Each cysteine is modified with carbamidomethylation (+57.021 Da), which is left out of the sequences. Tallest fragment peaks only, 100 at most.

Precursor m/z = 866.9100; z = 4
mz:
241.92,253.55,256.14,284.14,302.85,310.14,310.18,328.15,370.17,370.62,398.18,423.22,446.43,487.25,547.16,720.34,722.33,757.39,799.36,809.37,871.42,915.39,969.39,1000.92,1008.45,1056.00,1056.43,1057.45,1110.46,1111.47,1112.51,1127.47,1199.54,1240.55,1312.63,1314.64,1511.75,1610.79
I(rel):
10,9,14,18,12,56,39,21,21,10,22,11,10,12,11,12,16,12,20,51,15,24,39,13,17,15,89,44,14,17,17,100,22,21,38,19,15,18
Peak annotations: {"722.33": "y6", "809.37": "y7 +S", "969.39": "y8 +C", "1056.43": "y9 +S", "1127.47": "y10 +A", "1240.55": "y11 +L", "915.39": "b8", "1199.54": "b11 +VNA", "1312.63": "b12 +I", "871.42": "b15^2 +KWD", "1056.00": "b19^2", "1110.46": "y10-NH3", "328.15": "b6-NH3^2", "1111.47": "b10-NH3", "370.17": "internal PTGN"}
Likeliest peptide: TFQGHTNEVNAIKWDPTGNLLASCSDDMTLK picked at isotope +1
P(correct): 80%
Next best: TFQGHTNEVNAIKWDPTGN[Deamidated]LLASCSDDMTLK (confidence 10%)
The 1 Da shift has two readings: isotope or deamidation.
Neutral mass: 3463.611 Da (M+1 peak)

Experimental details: Derived from Homo sapiens. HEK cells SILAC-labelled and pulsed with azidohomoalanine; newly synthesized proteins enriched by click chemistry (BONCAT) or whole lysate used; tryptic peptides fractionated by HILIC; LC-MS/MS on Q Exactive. Experimental condition: material: cultured cells; fraction: HILIC fraction 13. The proteins had been digested by trypsin. The peptide ions were fragmented by HCD.